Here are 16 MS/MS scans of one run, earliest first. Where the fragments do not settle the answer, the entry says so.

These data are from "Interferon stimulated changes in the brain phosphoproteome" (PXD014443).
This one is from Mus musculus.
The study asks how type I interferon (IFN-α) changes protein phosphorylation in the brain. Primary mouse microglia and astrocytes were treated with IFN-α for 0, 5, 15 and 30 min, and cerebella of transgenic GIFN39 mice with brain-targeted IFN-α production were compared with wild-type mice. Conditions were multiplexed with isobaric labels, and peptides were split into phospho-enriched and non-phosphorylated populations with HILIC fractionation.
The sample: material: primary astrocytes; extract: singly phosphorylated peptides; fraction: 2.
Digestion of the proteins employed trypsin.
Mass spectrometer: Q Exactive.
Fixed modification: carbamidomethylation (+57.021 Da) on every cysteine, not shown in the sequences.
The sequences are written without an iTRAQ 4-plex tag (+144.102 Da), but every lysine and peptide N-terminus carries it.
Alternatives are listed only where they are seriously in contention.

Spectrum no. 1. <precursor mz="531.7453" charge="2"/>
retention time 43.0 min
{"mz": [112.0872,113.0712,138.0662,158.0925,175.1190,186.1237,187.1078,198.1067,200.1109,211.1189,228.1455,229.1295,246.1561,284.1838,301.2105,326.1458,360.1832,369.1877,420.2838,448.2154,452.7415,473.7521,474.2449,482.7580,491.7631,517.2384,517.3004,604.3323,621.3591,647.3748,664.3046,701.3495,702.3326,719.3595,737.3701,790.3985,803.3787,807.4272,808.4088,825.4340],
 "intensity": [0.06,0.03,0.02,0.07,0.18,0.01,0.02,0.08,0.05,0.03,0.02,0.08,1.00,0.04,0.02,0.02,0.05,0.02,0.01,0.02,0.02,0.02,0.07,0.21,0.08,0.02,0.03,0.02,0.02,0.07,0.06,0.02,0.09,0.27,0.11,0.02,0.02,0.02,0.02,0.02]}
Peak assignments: {"246.1561": "y2", "719.3595": "b5-H3PO4", "482.7580": "precursor-H3PO4++", "175.1190": "y1", "229.1295": "y2-NH3", "158.0925": "y1-NH3", "112.0872": "Imm-R-NH3", "664.3046": "y6-H3PO4", "360.1832": "b5-H3PO4++", "517.3004": "b3-H3PO4", "517.2384": "y5-H3PO4", "301.2105": "b1", "790.3985": "b6-H3PO4", "228.1455": "y2-H2O", "604.3323": "b4-H3PO4", "448.2154": "y4", "420.2838": "a2"}
Peptide call: RFS(+79.97)SDAR, probability 0.98
Mass error: -1.6 ppm; From protein: Breast cancer anti-estrogen resistance protein 3 homolog (Bcar3, Q9QZK2); Species: Mus musculus; Residues whose order the peaks leave open: F2-S3, S4-D5

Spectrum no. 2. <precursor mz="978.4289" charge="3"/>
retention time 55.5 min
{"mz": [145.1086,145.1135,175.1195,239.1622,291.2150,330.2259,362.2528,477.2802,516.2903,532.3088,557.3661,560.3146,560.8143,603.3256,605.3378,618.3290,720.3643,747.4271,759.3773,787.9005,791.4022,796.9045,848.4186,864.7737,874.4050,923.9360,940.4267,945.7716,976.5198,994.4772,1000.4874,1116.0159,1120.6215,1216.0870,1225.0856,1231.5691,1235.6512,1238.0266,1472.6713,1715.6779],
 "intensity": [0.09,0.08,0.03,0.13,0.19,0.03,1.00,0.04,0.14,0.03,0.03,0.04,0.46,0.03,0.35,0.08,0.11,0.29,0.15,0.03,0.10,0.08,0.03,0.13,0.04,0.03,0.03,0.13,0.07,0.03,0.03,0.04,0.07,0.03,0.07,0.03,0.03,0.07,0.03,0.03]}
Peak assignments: {"362.2528": "y2", "605.3378": "y4", "291.2150": "y1", "945.7716": "precursor-H3PO4+++", "720.3643": "y5", "145.1086": "whole tag", "477.2802": "y3"}
Peptide call: LEDQERISEDPMECS(+79.97)LGDQDAK, probability 0.80; LEDQERIS(+79.97)EDPMECSLGDQDAK, probability 0.10
The doubt is over which residue is modified.
From protein: M-phase inducer phosphatase 3 (Cdc25c, P48967); Species: Mus musculus

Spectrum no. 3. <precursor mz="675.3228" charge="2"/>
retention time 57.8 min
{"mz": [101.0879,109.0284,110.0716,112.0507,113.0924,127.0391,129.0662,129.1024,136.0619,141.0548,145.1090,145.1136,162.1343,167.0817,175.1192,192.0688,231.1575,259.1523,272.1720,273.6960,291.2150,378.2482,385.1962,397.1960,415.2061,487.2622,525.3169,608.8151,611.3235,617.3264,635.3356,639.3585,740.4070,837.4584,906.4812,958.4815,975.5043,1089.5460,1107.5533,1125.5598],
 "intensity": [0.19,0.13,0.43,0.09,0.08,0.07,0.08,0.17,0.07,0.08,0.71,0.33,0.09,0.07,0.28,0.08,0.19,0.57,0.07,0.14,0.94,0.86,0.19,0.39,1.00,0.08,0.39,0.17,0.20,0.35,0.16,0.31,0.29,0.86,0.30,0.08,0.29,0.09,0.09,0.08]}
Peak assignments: {"415.2061": "b3-H3PO4", "291.2150": "y1", "378.2482": "y2", "837.4584": "y6", "145.1090": "whole tag", "259.1523": "b1", "525.3169": "y3", "639.3585": "y4", "906.4812": "y7-H3PO4", "740.4070": "y5", "231.1575": "a1"}
Peptide call: NSS(+79.97)PTNFSK, probability 0.95
Mass error: +3.2 ppm; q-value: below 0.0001; From protein: Uncharacterized protein C7orf57 homolog (Gm11992, Q5SS90); Species: Mus musculus; Residues whose order the peaks leave open: S2-S3

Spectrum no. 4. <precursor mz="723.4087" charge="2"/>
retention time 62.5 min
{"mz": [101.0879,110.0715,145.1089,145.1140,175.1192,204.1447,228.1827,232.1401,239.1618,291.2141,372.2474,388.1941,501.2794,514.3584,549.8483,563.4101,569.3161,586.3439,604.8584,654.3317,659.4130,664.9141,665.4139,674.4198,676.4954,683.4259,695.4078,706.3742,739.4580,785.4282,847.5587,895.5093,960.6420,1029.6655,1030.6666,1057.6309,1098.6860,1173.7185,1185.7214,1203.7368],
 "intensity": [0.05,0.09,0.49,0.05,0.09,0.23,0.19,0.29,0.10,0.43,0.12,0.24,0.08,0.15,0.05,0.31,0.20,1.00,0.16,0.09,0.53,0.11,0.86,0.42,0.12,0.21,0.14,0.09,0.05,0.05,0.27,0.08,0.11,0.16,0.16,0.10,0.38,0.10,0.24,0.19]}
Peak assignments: {"145.1089": "whole tag", "291.2141": "y1", "674.4198": "precursor-H3PO4++", "563.4101": "y2", "232.1401": "b1", "847.5587": "y5", "388.1941": "b3-H3PO4", "204.1447": "a1", "1030.6666": "y7-H3PO4 isotope", "1029.6655": "y7-H3PO4", "676.4954": "y3", "960.6420": "y6", "1057.6309": "b8-H3PO4", "501.2794": "b4-H3PO4", "785.4282": "b7-H3PO4"}
Peptide call: SSS(+79.97)LGNLKK, probability 0.75; SS(+79.97)SLGNLKK, probability 0.25
The doubt is over which residue is modified.
From protein: Liprin-beta-1 (Ppfibp1, Q8C8U0); Species: Mus musculus

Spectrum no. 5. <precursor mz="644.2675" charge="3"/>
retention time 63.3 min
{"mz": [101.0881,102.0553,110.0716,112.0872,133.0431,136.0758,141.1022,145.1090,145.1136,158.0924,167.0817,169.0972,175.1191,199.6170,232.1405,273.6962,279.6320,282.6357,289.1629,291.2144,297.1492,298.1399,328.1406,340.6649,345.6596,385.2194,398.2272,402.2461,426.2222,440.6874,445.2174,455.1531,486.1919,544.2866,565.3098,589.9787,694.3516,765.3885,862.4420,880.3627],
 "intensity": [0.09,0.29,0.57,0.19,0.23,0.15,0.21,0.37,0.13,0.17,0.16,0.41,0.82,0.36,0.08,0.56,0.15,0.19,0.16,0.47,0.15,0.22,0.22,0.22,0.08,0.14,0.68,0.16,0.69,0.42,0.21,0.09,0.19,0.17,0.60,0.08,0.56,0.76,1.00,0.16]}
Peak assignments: {"862.4420": "y7", "175.1191": "y1", "765.3885": "y6", "426.2222": "b3", "398.2272": "a3", "565.3098": "y4", "110.0716": "Imm-H", "694.3516": "y5", "169.0972": "PA internal", "145.1090": "whole tag", "102.0553": "Imm-E", "133.0431": "Imm-C(cam)", "298.1399": "PAE internal", "328.1406": "b5-H3PO4++", "141.1022": "PA-CO internal", "112.0872": "Imm-R-NH3", "486.1919": "b9-H3PO4++", "158.0924": "y1-NH3", "289.1629": "b2", "402.2461": "y3", "136.0758": "Imm-Y", "385.2194": "y3-NH3"}
Peptide call: GSHCS(+79.97)GSGDPAEYNLR, probability 0.90; GSHCSGS(+79.97)GDPAEYNLR, probability 0.05
The doubt is over which residue is modified.
Mass error: +0.4 ppm; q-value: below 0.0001; Residues whose order the peaks leave open: G1-S2, C4-D9, N14-L15

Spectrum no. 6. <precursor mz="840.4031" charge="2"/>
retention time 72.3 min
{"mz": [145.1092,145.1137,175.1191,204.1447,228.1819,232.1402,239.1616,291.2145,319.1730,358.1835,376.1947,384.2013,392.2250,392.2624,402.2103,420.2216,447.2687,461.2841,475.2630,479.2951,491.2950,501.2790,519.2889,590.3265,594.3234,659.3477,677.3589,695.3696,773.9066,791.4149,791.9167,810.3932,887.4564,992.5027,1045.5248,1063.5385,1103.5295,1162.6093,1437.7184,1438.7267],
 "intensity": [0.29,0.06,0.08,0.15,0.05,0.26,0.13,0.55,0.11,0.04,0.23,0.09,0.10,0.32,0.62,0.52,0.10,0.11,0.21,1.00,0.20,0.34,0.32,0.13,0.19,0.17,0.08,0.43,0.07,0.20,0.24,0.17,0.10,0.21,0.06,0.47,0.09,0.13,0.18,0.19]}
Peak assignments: {"479.2951": "y3", "402.2103": "b3-H2O", "291.2145": "y1", "420.2216": "b3", "1063.5385": "y9-H3PO4", "695.3696": "y5", "501.2790": "b4-H2O", "519.2889": "b4", "392.2624": "y2", "145.1092": "whole tag", "232.1402": "b1", "791.9167": "precursor-H3PO4++ isotope", "992.5027": "y8-H3PO4", "491.2950": "a4", "791.4149": "precursor-H3PO4++", "594.3234": "y4", "659.3477": "b6-H3PO4", "810.3932": "y6", "204.1447": "a1", "1162.6093": "y10-H3PO4", "590.3265": "b5", "319.1730": "b2", "461.2841": "y3-H2O", "392.2250": "a3", "887.4564": "b8-H3PO4", "1103.5295": "b10-H3PO4", "677.3589": "y5-H2O"}
Peptide call: SSTVAS(+79.97)LDTDSTK, probability 0.99
Mass error: +0.6 ppm; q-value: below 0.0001; From protein: Integrin beta-1-binding protein 1 (Itgb1bp1, O35671); Species: Mus musculus; Residues whose order the peaks leave open: S6-L7

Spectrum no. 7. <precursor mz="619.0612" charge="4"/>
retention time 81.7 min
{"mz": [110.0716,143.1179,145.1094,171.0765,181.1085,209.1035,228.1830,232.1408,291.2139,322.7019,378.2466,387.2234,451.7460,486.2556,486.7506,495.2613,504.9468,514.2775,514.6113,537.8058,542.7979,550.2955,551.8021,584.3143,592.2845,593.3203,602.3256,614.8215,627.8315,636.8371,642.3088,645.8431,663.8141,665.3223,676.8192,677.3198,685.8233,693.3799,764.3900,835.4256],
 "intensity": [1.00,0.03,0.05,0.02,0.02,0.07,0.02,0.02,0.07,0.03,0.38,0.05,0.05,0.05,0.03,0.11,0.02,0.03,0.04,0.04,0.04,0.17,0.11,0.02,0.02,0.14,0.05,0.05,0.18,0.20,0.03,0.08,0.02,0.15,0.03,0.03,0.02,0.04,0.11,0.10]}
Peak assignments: {"110.0716": "Imm-H", "378.2466": "y2", "550.2955": "y4", "665.3223": "y5", "764.3900": "y6", "495.2613": "b7-H3PO4++", "551.8021": "b8-H3PO4++", "835.4256": "y7", "645.8431": "b10-H3PO4++", "291.2139": "y1", "209.1035": "HA internal", "145.1094": "whole tag", "602.3256": "b9-H3PO4++", "451.7460": "b6-H3PO4++", "387.2234": "b5-H3PO4++", "486.7506": "y8++", "642.3088": "b9-H2O++", "322.7019": "b4-H3PO4++", "685.8233": "b10-H2O++", "181.1085": "HA-CO internal", "232.1408": "b1"}
Peptide call: SAKS(+79.97)EESLTSLHAVDGDSK, probability 0.85; S(+79.97)AKSEESLTSLHAVDGDSK, probability 0.15
The doubt is over which residue is modified.
Mass error: +1.9 ppm; From protein: Rho GTPase-activating protein 32 (Arhgap32, Q811P8); Species: Mus musculus; Residues whose order the peaks leave open: A2-L11, G16-D17

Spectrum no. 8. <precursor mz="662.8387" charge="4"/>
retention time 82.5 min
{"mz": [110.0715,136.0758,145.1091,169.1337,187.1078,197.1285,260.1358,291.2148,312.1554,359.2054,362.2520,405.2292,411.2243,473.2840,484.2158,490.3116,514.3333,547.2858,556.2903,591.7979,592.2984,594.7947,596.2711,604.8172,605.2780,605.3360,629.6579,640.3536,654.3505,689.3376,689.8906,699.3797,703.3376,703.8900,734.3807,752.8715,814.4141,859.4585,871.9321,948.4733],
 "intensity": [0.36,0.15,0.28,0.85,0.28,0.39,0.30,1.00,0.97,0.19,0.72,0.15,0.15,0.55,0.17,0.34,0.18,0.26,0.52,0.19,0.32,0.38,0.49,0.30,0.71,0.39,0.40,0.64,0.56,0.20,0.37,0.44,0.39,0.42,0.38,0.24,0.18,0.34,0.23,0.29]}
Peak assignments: {"291.2148": "y1", "312.1554": "PVD internal", "169.1337": "PV-CO internal", "362.2520": "y2", "605.2780": "b9++", "654.3505": "b11-H3PO4++", "473.2840": "y3-NH3", "556.2903": "b9-H3PO4++", "596.2711": "b9-H2O++", "703.8900": "b12-H3PO4++", "703.3376": "b11++", "197.1285": "PV internal", "605.3360": "y4", "734.3807": "y5", "490.3116": "y3", "859.4585": "b15-H3PO4++", "604.8172": "b10-H3PO4++", "948.4733": "y7", "145.1091": "whole tag", "752.8715": "b12++", "514.3333": "b3", "405.2292": "b6-H3PO4++", "411.2243": "VPVD internal"}
Peptide call: RGREPS(+79.97)SSQPVVPVDVEDQAK, probability 0.75; RGREPSS(+79.97)SQPVVPVDVEDQAK, probability 0.10; RGREPSSS(+79.97)QPVVPVDVEDQAK, probability 0.10
The doubt is over which residue is modified.
From protein: Pre-B-cell leukemia transcription factor-interacting protein 1 (Pbxip1, Q3TVI8); Species: Mus musculus

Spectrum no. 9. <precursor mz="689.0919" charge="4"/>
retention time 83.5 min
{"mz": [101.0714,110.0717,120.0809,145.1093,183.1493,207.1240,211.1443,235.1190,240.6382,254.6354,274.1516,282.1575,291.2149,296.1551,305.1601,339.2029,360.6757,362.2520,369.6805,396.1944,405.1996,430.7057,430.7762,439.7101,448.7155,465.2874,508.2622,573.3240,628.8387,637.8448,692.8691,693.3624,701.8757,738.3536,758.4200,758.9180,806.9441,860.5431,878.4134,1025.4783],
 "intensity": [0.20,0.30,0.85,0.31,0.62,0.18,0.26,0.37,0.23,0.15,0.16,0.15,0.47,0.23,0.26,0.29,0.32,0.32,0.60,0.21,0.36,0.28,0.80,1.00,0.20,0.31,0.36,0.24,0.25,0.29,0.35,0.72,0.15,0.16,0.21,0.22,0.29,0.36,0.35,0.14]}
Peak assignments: {"439.7101": "b7-H2O++", "120.0809": "Imm-F", "430.7762": "y5++", "183.1493": "PL-CO internal", "369.6805": "b5++", "291.2149": "y1", "235.1190": "PH internal", "860.5431": "y5", "508.2622": "b3", "405.1996": "b6++", "878.4134": "b7-H2O", "362.2520": "y2", "360.6757": "b5-H2O++", "465.2874": "y6-H3PO4++", "145.1093": "whole tag", "110.0717": "Imm-H", "806.9441": "y12-H3PO4++", "339.2029": "PLQ internal", "637.8448": "y9-H3PO4++", "305.1601": "b4++", "211.1443": "PL internal", "573.3240": "y8-H3PO4++", "296.1551": "b4-H2O++", "758.9180": "y11-H3PO4++ isotope", "396.1944": "b6-H2O++", "758.4200": "y11-H3PO4++", "448.7155": "b7++", "101.0714": "Imm-Q", "207.1240": "PH-CO internal", "274.1516": "b1", "738.3536": "b5", "701.8757": "y10-H3PO4++", "254.6354": "b3++", "1025.4783": "b8-H2O"}
Peptide call: EPHTEASFPLQESES(+79.97)PKEAK, probability 0.95
Mass error: +2.3 ppm; From protein: Syncoilin (Sync, Q9EPM5); Species: Mus musculus; Residues whose order the peaks leave open: P2-H3, F8-S15, P16-E18

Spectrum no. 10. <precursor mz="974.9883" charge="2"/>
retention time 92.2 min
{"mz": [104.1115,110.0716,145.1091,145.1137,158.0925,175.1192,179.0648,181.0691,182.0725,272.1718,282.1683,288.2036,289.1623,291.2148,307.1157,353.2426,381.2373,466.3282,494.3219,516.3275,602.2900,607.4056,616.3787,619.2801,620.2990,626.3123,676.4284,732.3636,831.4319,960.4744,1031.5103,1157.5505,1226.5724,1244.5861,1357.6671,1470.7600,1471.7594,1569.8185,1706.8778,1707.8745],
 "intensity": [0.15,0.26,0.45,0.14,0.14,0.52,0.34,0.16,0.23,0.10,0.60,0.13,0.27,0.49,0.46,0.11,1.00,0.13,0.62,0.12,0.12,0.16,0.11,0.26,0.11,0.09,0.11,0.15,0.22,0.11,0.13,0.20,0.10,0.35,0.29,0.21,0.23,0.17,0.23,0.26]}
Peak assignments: {"381.2373": "b2", "494.3219": "b3", "282.1683": "b1", "175.1192": "y1", "145.1091": "whole tag", "1244.5861": "y13-H3PO4", "1357.6671": "y14-H3PO4", "289.1623": "y3", "110.0716": "Imm-H", "619.2801": "y6", "1471.7594": "y15-H3PO4 isotope", "831.4319": "y8", "1470.7600": "y15-H3PO4", "1157.5505": "y12-H3PO4", "1569.8185": "y16-H3PO4", "607.4056": "b4", "732.3636": "y7", "158.0925": "y1-NH3", "1031.5103": "y10", "466.3282": "a3", "676.4284": "b5-H2O", "960.4744": "y9", "353.2426": "a2"}
Peptide call: HVILSGS(+79.97)AEVISNEGGR, probability 0.95; HVILS(+79.97)GSAEVISNEGGR, probability 0.05
The doubt is over which residue is modified.
Mass error: +4.3 ppm; From protein: Inactive tyrosine-protein kinase PEAK1 (Peak1, Q69Z38); Species: Mus musculus; Residues whose order the peaks leave open: S5-S7, S12-E14

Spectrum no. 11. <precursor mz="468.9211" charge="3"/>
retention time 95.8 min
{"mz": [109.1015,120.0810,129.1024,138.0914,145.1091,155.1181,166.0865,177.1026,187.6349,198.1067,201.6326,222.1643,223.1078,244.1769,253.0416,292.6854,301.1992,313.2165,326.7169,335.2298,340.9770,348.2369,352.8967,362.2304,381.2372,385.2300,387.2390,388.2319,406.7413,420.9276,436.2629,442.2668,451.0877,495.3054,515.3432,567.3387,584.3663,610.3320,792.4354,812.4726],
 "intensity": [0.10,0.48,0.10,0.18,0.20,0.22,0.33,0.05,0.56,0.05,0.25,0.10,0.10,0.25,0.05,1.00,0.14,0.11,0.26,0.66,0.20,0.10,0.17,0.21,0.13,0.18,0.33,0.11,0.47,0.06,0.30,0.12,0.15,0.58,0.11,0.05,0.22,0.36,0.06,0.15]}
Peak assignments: {"292.6854": "b4-H3PO4++", "495.3054": "y3", "120.0810": "Imm-F", "406.7413": "b6-H3PO4++", "610.3320": "y4", "166.0865": "y1", "436.2629": "precursor-H3PO4+++", "201.6326": "b2++", "584.3663": "b4-H3PO4", "145.1091": "whole tag", "385.2300": "b2-NH3", "812.4726": "b6-H3PO4", "515.3432": "b3", "388.2319": "DK internal", "223.1078": "y2", "792.4354": "y6-H3PO4"}
Peptide call: RTLS(+79.97)IDKGF, probability 0.99
Mass error: -0.2 ppm; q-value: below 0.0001; From protein: ATP-dependent 6-phosphofructokinase, liver type (Pfkl, P12382); Species: Mus musculus; Residues whose order the peaks leave open: R1-T2, S4-I5

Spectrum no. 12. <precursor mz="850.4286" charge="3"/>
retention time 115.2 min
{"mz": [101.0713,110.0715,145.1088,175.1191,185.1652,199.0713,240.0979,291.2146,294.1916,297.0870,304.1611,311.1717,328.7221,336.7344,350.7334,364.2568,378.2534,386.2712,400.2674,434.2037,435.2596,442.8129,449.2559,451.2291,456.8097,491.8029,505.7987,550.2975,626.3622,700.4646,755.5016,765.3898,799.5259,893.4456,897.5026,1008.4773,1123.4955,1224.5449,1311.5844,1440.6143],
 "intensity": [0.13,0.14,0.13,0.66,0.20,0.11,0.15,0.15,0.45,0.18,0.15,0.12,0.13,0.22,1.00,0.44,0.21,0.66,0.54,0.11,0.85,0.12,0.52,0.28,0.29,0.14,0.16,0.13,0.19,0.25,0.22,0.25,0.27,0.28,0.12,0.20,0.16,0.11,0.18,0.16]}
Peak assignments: {"350.7334": "b4-H3PO4++", "175.1191": "y1", "400.2674": "b5-H3PO4++", "449.2559": "b5++", "294.1916": "b3-H3PO4++", "456.8097": "b6-H3PO4++", "451.2291": "y3", "893.4456": "y7", "799.5259": "b5-H3PO4", "700.4646": "b4-H3PO4", "765.3898": "y6", "1008.4773": "y8", "1311.5844": "y11", "505.7987": "b6++", "1440.6143": "y12", "1123.4955": "y9", "304.1611": "y2", "550.2975": "y4", "101.0713": "Imm-Q", "145.1088": "whole tag", "897.5026": "b5", "434.2037": "y3-NH3", "1224.5449": "y10"}
Peptide call: KTS(+79.97)LVIVESTDDQSQVFER, probability 0.80; KT(+79.97)SLVIVESTDDQSQVFER, probability 0.15
The doubt is over which residue is modified.
From protein: Ankyrin-2 (Ank2, Q8C8R3); Species: Mus musculus

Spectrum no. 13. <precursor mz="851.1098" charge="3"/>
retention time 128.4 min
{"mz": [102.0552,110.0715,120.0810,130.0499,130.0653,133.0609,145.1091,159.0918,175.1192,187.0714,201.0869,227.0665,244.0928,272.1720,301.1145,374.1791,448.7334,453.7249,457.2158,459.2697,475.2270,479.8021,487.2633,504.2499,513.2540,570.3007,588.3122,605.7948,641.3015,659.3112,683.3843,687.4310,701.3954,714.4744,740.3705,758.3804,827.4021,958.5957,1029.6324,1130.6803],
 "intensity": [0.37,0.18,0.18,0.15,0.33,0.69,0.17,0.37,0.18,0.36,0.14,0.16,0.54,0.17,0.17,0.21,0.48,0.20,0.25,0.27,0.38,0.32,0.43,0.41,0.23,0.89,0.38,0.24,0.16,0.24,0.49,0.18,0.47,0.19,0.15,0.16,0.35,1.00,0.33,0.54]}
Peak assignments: {"958.5957": "y7", "1130.6803": "y9", "475.2270": "b3", "102.0552": "Imm-E", "827.4021": "b7-H3PO4", "1029.6324": "y8", "479.8021": "y7++", "457.2158": "b3-H2O", "659.3112": "b5", "714.4744": "y5", "687.4310": "PFGLK internal", "120.0810": "Imm-F", "175.1192": "y1", "272.1720": "y2", "145.1091": "whole tag", "641.3015": "b5-H2O", "758.3804": "b6", "740.3705": "b6-H2O"}
Peptide call: ENSPSVS(+79.97)PTANITAPFGLKPR, probability 0.90; ENSPSVSPT(+79.97)ANITAPFGLKPR, probability 0.05
The doubt is over which residue is modified.
Mass error: -0.4 ppm; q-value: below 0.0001; From protein: Leucine-rich repeat and calponin homology domain-containing protein 1 (Lrch1, P62046); Species: Mus musculus; Residues whose order the peaks leave open: E1-S3, P4-S5, S7-I12, P15-F16, G17-K19

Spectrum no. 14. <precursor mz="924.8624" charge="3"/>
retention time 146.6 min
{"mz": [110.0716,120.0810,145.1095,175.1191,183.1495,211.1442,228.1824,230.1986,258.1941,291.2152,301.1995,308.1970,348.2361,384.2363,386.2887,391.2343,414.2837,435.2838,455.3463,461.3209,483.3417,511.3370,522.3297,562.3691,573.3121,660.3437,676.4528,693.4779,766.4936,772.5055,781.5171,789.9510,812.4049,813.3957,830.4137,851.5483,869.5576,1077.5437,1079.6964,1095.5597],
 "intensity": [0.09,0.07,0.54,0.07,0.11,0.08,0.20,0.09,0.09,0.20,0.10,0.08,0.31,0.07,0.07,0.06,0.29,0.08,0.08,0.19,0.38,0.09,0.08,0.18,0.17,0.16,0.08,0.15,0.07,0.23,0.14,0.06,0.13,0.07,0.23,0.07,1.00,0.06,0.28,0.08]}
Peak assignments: {"869.5576": "y7", "145.1095": "whole tag", "483.3417": "PLK internal", "348.2361": "y2", "1079.6964": "y9", "772.5055": "y6", "830.4137": "b8-H3PO4", "291.2152": "y1", "461.3209": "y3", "562.3691": "y4", "573.3121": "b5", "660.3437": "b6", "693.4779": "PLKPL internal", "781.5171": "y12++", "183.1495": "PL-CO internal", "230.1986": "a1", "258.1941": "b1", "522.3297": "PPLTL internal", "211.1442": "PL internal", "435.2838": "y7++", "308.1970": "PLP internal", "676.4528": "y10++", "766.4936": "PSVPLK internal", "851.5483": "y7-H2O", "386.2887": "LK internal", "384.2363": "b3-H2O"}
Peptide call: IGSGNSTS(+79.97)PSVPLKPLPPLTLGK, probability 0.75; IGSGNST(+79.97)SPSVPLKPLPPLTLGK, probability 0.15; IGSGNSTSPS(+79.97)VPLKPLPPLTLGK, probability 0.10
The doubt is over which residue is modified.
From protein: Integrator complex subunit 12 (Ints12, Q9D168); Species: Mus musculus

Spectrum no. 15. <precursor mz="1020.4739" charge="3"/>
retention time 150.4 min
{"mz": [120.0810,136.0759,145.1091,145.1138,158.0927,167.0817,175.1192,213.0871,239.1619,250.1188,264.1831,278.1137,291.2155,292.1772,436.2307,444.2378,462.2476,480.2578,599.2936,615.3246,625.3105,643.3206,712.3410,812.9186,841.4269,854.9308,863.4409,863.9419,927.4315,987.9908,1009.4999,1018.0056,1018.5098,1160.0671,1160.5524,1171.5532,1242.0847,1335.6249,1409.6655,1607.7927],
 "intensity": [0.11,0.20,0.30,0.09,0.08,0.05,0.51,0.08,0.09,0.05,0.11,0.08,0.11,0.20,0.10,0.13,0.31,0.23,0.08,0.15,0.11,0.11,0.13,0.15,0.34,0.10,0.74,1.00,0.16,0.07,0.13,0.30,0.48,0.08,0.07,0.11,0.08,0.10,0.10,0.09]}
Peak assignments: {"863.9419": "y14++ isotope", "863.4409": "y14++", "175.1192": "y1", "1018.5098": "y17++ isotope", "462.2476": "b3-H2O", "1018.0056": "y17++", "145.1091": "whole tag", "480.2578": "b3", "136.0759": "Imm-Y", "292.1772": "b1", "927.4315": "b7-H3PO4", "812.9186": "y13++", "615.3246": "a4", "1009.4999": "y17-NH3++", "712.3410": "b5-H2O", "1171.5532": "y9", "120.0810": "Imm-F", "643.3206": "b4", "264.1831": "a1", "625.3105": "b4-H2O", "1335.6249": "y23-H3PO4++", "854.9308": "y14-NH3++", "1607.7927": "y13-NH3", "278.1137": "YN internal", "1160.0671": "y20-H3PO4++", "158.0927": "y1-NH3", "213.0871": "PD internal", "250.1188": "YN-CO internal"}
Peptide call: FSTYSQS(+79.97)PPDTPSLREQAFYNMLR, probability 0.70; FSTYS(+79.97)QSPPDTPSLREQAFYNMLR, probability 0.20
The doubt is over which residue is modified.
From protein: Rho family-interacting cell polarization regulator 1 (Ripor1, Q68FE6); Species: Mus musculus

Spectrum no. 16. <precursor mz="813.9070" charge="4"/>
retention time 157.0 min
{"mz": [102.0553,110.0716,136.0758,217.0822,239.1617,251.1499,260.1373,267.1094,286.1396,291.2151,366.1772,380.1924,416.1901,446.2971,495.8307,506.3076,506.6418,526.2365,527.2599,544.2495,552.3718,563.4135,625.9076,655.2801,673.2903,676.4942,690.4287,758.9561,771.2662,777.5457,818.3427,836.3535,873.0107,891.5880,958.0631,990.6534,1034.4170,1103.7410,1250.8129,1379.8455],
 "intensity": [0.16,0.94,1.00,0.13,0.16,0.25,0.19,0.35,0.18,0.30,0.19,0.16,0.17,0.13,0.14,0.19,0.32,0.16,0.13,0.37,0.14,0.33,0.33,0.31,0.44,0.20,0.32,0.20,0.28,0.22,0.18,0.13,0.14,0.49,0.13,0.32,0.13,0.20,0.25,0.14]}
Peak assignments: {"136.0758": "Imm-Y", "110.0716": "Imm-H", "891.5880": "y5", "673.2903": "b5-H3PO4", "544.2495": "b4-H3PO4", "267.1094": "HE internal", "563.4135": "y2", "625.9076": "y8++", "506.6418": "y10+++ isotope", "990.6534": "y6", "690.4287": "y9++", "291.2151": "y1", "771.2662": "b5", "251.1499": "LH internal", "1250.8129": "y8", "777.5457": "y4", "1103.7410": "y7", "758.9561": "y10++", "676.4942": "y3", "506.3076": "y10+++", "260.1373": "b1", "366.1772": "DLH internal", "286.1396": "GID internal", "416.1901": "b3-H3PO4", "380.1924": "LHE internal", "102.0553": "Imm-E", "495.8307": "y6++", "873.0107": "y12++", "1379.8455": "y9", "552.3718": "y7++", "446.2971": "y5++", "217.0822": "TD internal", "958.0631": "y14++", "527.2599": "LHEF internal", "836.3535": "b6-H3PO4"}
Peptide call: DSS(+79.97)QEYTDSTGIDLHEFLVNTLKK, probability 0.60; DS(+79.97)SQEYTDSTGIDLHEFLVNTLKK, probability 0.35
The doubt is over which residue is modified.
From protein: R3H domain-containing protein 2 (R3hdm2, Q80TM6); Species: Mus musculus